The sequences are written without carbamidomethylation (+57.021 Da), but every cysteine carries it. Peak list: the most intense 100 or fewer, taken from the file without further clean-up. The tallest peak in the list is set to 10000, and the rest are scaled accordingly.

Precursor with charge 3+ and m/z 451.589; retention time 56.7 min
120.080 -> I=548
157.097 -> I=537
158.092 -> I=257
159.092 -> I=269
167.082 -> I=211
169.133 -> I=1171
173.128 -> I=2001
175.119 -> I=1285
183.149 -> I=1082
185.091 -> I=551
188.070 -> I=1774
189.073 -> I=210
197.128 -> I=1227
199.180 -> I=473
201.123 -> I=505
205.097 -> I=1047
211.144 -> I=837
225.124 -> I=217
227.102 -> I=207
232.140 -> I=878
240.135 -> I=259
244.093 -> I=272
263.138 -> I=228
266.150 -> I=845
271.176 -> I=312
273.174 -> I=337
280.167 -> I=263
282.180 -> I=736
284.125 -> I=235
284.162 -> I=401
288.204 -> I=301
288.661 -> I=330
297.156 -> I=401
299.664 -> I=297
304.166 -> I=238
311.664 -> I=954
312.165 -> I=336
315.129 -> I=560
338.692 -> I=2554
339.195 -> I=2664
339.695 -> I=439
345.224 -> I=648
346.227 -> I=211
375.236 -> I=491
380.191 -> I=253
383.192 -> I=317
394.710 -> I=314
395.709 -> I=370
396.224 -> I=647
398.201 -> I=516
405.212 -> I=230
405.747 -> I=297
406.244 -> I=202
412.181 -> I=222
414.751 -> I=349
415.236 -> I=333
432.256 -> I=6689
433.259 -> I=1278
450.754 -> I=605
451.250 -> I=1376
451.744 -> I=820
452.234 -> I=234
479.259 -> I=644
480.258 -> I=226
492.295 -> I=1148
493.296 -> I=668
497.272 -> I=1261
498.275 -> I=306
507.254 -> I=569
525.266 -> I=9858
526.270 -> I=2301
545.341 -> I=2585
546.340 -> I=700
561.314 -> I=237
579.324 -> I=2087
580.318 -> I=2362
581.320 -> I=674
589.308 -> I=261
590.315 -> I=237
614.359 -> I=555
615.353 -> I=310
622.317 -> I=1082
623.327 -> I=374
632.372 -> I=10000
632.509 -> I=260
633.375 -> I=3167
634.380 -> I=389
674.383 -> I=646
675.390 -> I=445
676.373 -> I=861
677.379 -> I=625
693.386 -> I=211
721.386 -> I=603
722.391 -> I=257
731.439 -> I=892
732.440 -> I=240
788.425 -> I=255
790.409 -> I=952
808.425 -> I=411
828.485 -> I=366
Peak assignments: 632.372 = y6, 525.266 = b6, 432.256 = y4, 633.375 = y6 iso1, 545.341 = y5, 526.270 = b6 iso1, 173.128 = internal-SL-CO, 175.119 = y1, 433.259 = y4 iso1, 497.272 = a6, 197.128 = internal-PV, 169.133 = internal-PV-CO, 183.149 = a2, 622.317 = b7, 790.409 = b9-H2O, 731.439 = y7, 266.150 = internal-PVS-H2O, 211.144 = b2, 282.180 = b3, 546.340 = y5 iso1, 396.224 = b5, 721.386 = b8, 507.254 = b6-H2O, 315.129 = internal-AGGE, 614.359 = y6-H2O, 201.123 = internal-SL, 375.236 = y3, 808.425 = b9, 284.162 = internal-PVS, 634.380 = y6 iso2, 828.485 = y8, 414.751 = y8^2, 273.174 = y5^2, 383.192 = internal-GEPV, 271.176 = y2-NH3, 498.275 = a6 iso1, 288.204 = y2, 405.747 = y8-H2O^2, 244.093 = internal-GGE, 722.391 = b8 iso1, 158.092 = y1-NH3, 732.440 = y7 iso1, 284.125 = internal-GEP, 227.102 = internal-EP, 406.244 = y8-H2O^2 iso1
ID: PLAGGEPVSLGSLR
P(correct): 0.99
Alternatives: none close
Monoisotopic mass: 1351.7460 Da
Intensity explained: 63%
Taxon: Rattus norvegicus
Neutral mass: 1351.745 Da
Order taken from the database: P1-L2

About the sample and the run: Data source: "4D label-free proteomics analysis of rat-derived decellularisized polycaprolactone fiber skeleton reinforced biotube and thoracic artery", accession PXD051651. The sample was taken from Rattus norvegicus. The sample: material: decellularized polycaprolactone fiber reinforced biotube. The proteins had been digested by trypsin. Instrument = Orbitrap Fusion; fragmentation = HCD.